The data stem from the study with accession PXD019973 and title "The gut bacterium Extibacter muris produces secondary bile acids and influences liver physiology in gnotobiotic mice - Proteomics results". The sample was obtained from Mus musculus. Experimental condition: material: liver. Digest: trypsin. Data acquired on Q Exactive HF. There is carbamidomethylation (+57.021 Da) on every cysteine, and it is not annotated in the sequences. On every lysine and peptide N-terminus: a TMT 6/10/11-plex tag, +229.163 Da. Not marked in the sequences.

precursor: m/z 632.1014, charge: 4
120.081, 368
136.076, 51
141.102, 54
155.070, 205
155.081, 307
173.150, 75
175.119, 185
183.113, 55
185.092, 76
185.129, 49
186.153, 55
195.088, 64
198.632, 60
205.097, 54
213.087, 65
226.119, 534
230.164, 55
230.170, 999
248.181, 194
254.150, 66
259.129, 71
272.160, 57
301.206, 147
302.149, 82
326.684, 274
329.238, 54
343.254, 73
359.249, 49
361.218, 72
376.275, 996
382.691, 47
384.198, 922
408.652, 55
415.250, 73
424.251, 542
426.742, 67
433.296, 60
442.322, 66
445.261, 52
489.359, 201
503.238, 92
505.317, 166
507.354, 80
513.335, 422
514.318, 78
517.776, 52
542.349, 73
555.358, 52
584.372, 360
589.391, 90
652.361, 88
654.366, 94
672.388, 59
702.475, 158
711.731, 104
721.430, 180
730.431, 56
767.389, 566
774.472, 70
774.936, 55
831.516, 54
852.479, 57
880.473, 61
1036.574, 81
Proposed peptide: GHLDDLPGALSALSDLHAHK
How sure: 0.99
Formula: C106[13C]8H183N29[15N]2O33
Cleavages seen: 12 of 19
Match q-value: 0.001
Peptide ends: one end was not made by the enzyme
Ions assigned:
120.081, 368 unknown
136.076, 51 unknown
141.102, 54 unknown
155.070, 205 unknown
155.081, 307 internal PG
173.150, 75 unknown
175.119, 185 unknown
183.113, 55 unknown
185.092, 76 unknown
185.129, 49 internal AL
186.153, 55 unknown
195.088, 64 unknown
198.632, 60 unknown
205.097, 54 unknown
213.087, 65 unknown
226.119, 534 internal PGA
230.164, 55 unknown
230.170, 999 cleaved tag
248.181, 194 unknown
254.150, 66 internal ALS-H2O
259.129, 71 unknown
272.160, 57 internal ALS
301.206, 147 unknown
302.149, 82 unknown
326.684, 274 b4++
329.238, 54 unknown
343.254, 73 unknown
359.249, 49 y1-NH3
361.218, 72 y4++
376.275, 996 y1
382.691, 47 unknown
384.198, 922 b5++
408.652, 55 unknown
415.250, 73 unknown
424.251, 542 b2
426.742, 67 unknown
433.296, 60 unknown
442.322, 66 unknown
445.261, 52 unknown
489.359, 201 unknown
503.238, 92 unknown
505.317, 166 unknown
507.354, 80 unknown
513.335, 422 y2
514.318, 78 unknown
517.776, 52 b8++
542.349, 73 unknown
555.358, 52 unknown
584.372, 360 y3
589.391, 90 unknown
652.361, 88 b4
654.366, 94 y10++
672.388, 59 unknown
702.475, 158 unknown
711.731, 104 unknown
721.430, 180 y4
730.431, 56 unknown
767.389, 566 b5
774.472, 70 unknown
774.936, 55 y13++
831.516, 54 unknown
852.479, 57 a6
880.473, 61 b6
1036.574, 81 y7